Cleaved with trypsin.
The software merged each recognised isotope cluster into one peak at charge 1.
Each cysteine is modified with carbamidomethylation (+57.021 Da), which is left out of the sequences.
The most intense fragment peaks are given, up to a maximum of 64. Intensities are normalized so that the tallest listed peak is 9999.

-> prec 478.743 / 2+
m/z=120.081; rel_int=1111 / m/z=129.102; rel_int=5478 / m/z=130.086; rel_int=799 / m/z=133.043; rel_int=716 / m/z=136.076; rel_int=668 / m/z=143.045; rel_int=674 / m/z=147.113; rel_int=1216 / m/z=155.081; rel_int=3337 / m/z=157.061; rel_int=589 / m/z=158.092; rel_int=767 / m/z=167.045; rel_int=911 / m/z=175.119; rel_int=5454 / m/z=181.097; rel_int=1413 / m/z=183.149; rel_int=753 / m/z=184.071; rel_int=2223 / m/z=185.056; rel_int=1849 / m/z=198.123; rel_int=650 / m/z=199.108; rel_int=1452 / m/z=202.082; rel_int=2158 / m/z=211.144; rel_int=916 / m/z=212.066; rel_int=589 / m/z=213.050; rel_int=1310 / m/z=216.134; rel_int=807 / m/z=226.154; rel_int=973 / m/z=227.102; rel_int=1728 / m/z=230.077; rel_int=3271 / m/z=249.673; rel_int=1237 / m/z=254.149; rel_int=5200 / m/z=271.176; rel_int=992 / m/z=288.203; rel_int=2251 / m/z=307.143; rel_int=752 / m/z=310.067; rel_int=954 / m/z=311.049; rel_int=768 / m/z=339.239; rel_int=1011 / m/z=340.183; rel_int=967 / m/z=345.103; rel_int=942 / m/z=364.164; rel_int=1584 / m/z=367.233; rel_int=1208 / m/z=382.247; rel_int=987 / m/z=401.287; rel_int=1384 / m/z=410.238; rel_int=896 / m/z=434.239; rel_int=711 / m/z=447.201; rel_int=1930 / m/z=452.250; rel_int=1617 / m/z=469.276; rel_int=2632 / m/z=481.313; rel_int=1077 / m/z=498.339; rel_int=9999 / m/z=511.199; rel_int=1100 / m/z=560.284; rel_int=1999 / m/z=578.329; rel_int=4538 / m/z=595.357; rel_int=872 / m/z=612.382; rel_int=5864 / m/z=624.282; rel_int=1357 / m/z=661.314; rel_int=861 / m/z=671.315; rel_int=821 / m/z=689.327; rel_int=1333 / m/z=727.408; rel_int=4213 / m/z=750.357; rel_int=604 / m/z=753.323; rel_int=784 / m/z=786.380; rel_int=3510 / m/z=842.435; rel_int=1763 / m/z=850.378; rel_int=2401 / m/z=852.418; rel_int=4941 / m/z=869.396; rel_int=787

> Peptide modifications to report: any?
No, none.

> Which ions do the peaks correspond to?
  175.119 y1
  288.203 y2
  401.287 y3
  498.339 y4
  249.673 y4++
  612.382 y5
  727.408 y6
  842.435 y7
  230.077 b2
  345.103 b3
  158.092 y1-NH3
  271.176 y2-NH3
  481.313 y4-NH3
  595.357 y5-NH3
  212.066 b2-H2O
  213.050 b2-NH3
  202.082 a2

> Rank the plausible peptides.
NDDNPLLR (99%)

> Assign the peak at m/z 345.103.
The ion at m/z 345.103 is b3, corresponding to the first 3 residues (NDD), charge 1+.

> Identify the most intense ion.
The peak at m/z 498.339 is assigned to y4, which represents the last 4 residues (PLLR), charge 1+.

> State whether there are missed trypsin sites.
Count: 0.